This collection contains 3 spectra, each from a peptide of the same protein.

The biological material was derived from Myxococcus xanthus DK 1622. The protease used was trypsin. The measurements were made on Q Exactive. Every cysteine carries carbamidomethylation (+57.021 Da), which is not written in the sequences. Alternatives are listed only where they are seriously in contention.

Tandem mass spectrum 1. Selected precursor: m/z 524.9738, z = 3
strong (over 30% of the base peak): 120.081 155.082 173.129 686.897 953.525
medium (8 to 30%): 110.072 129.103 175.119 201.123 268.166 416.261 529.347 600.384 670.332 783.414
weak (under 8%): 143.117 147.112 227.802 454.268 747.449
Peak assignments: 175.119 is y1+, 416.261 is y3+, 529.347 is y4+, 600.384 is y5+, 747.449 is y6+, 686.897 is y11++, 201.123 is b2+, 173.129 is a2+, 120.081 is F immonium
Top candidate: SLPMRQIFALLQR, confident, 99%

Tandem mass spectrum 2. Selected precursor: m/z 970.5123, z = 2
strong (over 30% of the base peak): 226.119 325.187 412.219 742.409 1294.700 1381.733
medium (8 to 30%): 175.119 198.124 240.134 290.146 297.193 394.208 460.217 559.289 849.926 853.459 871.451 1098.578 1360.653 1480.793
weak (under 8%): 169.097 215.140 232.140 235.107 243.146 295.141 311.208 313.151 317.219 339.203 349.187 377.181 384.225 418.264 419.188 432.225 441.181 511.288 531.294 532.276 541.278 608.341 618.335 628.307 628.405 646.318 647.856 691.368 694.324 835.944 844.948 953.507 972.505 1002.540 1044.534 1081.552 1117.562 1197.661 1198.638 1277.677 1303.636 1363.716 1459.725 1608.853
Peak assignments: 175.119 is y1+, 290.146 is y2+, 419.188 is y3+, 532.276 is y4+, 742.409 is y6+, 871.451 is y7+, 1098.578 is y9+, 1294.700 is y11+, 647.856 is y11++, 1381.733 is y12+, 691.368 is y12++, 1480.793 is y13+, 1608.853 is y14+, 853.459 is y15++, 235.107 is b2+, 460.217 is b4+, 559.289 is b5+, 646.318 is b6+, 1081.552 is y9-NH3+, 1363.716 is y12-H2O+, 844.948 is y15-NH3++, 541.278 is b5-H2O+, 628.307 is b6-H2O+, 432.225 is a4+, 531.294 is a5+, 198.124 is internal PQ-CO, 226.119 is internal PQ, 295.141 is internal SPQ-H2O, 313.151 is internal SPQ, 325.187 is internal PQV, 412.219 is internal SPQV, 608.341 is internal PQVSPV
Top candidate: FSPQVSPVQVEPILEDR, confident, 99%

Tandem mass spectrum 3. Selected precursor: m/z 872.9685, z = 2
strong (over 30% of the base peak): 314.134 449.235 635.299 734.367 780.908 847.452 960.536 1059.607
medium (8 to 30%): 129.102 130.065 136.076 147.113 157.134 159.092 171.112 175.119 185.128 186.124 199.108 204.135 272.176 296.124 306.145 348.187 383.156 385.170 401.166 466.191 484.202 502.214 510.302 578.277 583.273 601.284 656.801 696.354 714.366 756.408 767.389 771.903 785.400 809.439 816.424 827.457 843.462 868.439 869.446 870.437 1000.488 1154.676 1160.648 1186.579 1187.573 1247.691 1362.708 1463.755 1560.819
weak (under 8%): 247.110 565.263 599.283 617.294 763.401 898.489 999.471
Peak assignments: 147.113 is y1+, 204.135 is y2+, 348.187 is y4+, 449.235 is y5+, 578.277 is y6+, 635.299 is y7+, 734.367 is y8+, 847.452 is y9+, 960.536 is y10+, 1059.607 is y11+, 1160.648 is y12+, 1247.691 is y13+, 1362.708 is y14+, 1463.755 is y15+, 1560.819 is y16+, 780.908 is y16++, 816.424 is y17++, 185.128 is b2+, 785.400 is b8+, 898.489 is b9+, 129.102 is y1-H2O+, 186.124 is y2-H2O+, 617.294 is y7-H2O+, 771.903 is y16-H2O++, 767.389 is b8-H2O+, 157.134 is a2+, 171.112 is internal PT-CO, 199.108 is internal PT, 296.124 is internal PTD-H2O, 314.134 is internal PTD, 385.170 is internal APTD, 401.166 is internal PTDS, 502.214 is internal PTDST, 601.284 is internal PTDSTV
Top candidate: IAPTDSTVLLVGETGSGK, confident, 99%

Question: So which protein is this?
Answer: Sigma-54 dependent transcriptional regulator, Fis family (MXAN_1345, Q1DCM1).

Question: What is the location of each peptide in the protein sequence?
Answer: FSPQVSPVQVEPILEDR (119-135), SLPMRQIFALLQR (143-155), IAPTDSTVLLVGETGSGK (156-173).

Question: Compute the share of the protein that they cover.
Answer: Covered residues: 48/454 (11%).